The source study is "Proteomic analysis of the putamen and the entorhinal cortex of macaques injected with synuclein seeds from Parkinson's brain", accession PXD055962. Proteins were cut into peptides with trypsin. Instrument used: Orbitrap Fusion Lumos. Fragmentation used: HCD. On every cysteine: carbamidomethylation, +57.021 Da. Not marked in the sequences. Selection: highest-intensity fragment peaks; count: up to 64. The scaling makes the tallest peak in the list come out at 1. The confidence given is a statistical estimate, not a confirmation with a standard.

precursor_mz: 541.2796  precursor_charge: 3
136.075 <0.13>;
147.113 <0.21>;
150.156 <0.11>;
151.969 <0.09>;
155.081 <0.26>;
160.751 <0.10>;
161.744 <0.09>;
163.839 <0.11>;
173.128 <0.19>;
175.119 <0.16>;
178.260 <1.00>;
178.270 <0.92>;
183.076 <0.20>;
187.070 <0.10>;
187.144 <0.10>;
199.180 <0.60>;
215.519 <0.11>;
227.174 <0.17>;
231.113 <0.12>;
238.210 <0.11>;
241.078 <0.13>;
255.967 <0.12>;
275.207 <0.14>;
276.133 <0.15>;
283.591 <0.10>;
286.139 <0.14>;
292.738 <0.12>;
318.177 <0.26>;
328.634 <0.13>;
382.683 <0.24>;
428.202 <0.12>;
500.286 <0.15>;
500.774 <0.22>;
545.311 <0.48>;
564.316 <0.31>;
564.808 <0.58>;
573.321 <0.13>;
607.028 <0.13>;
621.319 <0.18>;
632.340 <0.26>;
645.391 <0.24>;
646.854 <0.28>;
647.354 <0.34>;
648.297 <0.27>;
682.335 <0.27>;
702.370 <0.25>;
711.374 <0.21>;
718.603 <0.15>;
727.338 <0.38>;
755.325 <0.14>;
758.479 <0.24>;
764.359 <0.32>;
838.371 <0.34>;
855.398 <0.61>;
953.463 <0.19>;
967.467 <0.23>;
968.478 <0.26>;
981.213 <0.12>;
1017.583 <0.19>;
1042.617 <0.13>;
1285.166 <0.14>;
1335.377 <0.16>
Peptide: EAEFQQMLEQLKK
Posterior probability: 0.80
Not ruled out: EAEFQQMIEQLKK - 0.15
Leucine and isoleucine cannot be told apart here.
Precursor neutral mass: 1620.817 Da
Ion assignments for the leading candidate:
  147.113 y1
  183.076 b2-H2O
  275.207 y2
  500.286 y8-H2O^2+
  500.774 y8-NH3^2+
  564.316 y9-H2O^2+
  564.808 y9-NH3^2+
  573.321 y9^2+
  645.391 y5
  646.854 y10^2+
  647.354 y10^2+ M+1
  702.370 y11-H2O^2+
  711.374 y11^2+
  758.479 y6
  1017.583 y8